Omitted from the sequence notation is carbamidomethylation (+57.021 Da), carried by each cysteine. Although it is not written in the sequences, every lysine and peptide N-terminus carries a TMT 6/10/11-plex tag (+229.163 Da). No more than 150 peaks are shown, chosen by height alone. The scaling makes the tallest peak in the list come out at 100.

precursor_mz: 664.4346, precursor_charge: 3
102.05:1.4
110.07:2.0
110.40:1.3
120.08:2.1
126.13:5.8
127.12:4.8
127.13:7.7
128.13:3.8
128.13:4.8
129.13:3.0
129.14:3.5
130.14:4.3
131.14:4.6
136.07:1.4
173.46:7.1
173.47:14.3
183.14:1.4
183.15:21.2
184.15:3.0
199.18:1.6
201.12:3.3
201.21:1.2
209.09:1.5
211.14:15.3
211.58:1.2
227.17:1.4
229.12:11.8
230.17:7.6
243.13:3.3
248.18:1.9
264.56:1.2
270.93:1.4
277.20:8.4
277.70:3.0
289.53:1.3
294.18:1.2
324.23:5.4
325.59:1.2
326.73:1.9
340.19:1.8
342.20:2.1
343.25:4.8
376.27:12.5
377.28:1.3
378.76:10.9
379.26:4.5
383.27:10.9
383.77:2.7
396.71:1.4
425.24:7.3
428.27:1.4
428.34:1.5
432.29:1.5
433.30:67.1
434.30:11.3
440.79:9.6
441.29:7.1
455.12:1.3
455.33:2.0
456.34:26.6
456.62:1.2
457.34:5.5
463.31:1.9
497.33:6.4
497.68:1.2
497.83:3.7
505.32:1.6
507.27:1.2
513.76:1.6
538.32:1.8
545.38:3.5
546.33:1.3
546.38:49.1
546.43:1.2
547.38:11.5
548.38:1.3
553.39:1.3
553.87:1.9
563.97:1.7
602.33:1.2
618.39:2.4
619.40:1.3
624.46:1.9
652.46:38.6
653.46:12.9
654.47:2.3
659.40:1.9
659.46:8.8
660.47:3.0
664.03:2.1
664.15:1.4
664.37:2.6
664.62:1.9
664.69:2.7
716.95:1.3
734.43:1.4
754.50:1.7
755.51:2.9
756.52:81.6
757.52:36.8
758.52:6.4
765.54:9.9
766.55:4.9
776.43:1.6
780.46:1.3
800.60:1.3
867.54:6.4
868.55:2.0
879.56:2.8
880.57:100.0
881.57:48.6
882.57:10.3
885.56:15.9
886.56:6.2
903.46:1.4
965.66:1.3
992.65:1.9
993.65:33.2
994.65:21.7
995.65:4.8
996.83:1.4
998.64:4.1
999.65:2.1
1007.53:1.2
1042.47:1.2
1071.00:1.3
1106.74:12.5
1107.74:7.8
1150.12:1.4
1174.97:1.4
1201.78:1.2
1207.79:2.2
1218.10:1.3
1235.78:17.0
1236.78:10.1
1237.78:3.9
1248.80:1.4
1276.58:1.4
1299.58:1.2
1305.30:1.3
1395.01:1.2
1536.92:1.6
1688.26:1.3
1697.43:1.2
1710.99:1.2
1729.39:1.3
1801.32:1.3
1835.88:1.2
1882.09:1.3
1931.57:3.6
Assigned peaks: [(376.27, "y1 +K"), (433.30, "y2 +G"), (546.38, "y3 +L"), (659.46, "y4 +I"), (756.52, "y5 +P"), (378.76, "y5^2+"), (885.56, "y6 +E"), (998.64, "y7 +I"), (343.25, "b1 +L"), (456.34, "b2 +L"), (553.39, "b3 +P"), (652.46, "b4 +V"), (765.54, "b5 +I"), (880.57, "b6 +D"), (993.65, "b7 +I"), (1106.74, "b8 +I"), (1235.78, "b9 +E"), (867.54, "y6-18"), (428.34, "a2"), (624.46, "a4"), (965.66, "a7"), (1207.79, "a9"), (183.15, "LP-28 internal"), (199.18, "II-28 internal"), (201.12, "ID-28 internal"), (211.14, "LP internal"), (227.17, "II internal"), (229.12, "ID internal"), (243.13, "IE internal"), (324.23, "PIL internal"), (340.19, "IEP internal"), (342.20, "IDI internal"), (425.24, "PVID internal"), (538.32, "PVIDI internal"), (102.05, "imm. E"), (230.17, "whole tag"), (126.13, "reporter ion"), (127.12, "reporter ion"), (127.13, "reporter ion"), (128.13, "reporter ion"), (128.13, "reporter ion"), (129.13, "reporter ion"), (129.14, "reporter ion"), (130.14, "reporter ion"), (131.14, "reporter ion"), (184.15, "LP-28 internal isotope"), (377.28, "y1 isotope"), (379.26, "y5^2+ isotope"), (434.30, "y2 isotope"), (457.34, "b2 isotope"), (547.38, "y3 isotope"), (548.38, "y3 2nd isotope"), (653.46, "b4 isotope"), (654.47, "b4 2nd isotope"), (660.47, "y4 isotope"), (757.52, "y5 isotope"), (758.52, "y5 2nd isotope"), (766.55, "b5 isotope"), (868.55, "y6-18 isotope"), (881.57, "b6 isotope"), (882.57, "b6 2nd isotope"), (886.56, "y6 isotope"), (994.65, "b7 isotope"), (995.65, "b7 2nd isotope"), (999.65, "y7 isotope"), (1107.74, "b8 isotope"), (1236.78, "b9 isotope"), (1237.78, "b9 2nd isotope")]
Putative IDs:
- LLPVIDIIEPILGK (99%)
Mods: only the fixed ones | Elemental formula: C90[13C]8H169N17[15N]2O23 | Theoretical neutral mass: 1990.2848 Da | Cleavages seen: 13 of 13 | Protein's organism: Chaetomium thermophilum

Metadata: Source organism: Thermochaetoides thermophila. Sample conditions: strain: CGMCC 3.17990; material: mycelium; medium: CCM medium; time: 3 days growth; temperature: 30, 50 and 55 °C mixed in one TMT set; fraction: 4. Enzyme: trypsin. Acquired on Q Exactive Plus with HCD.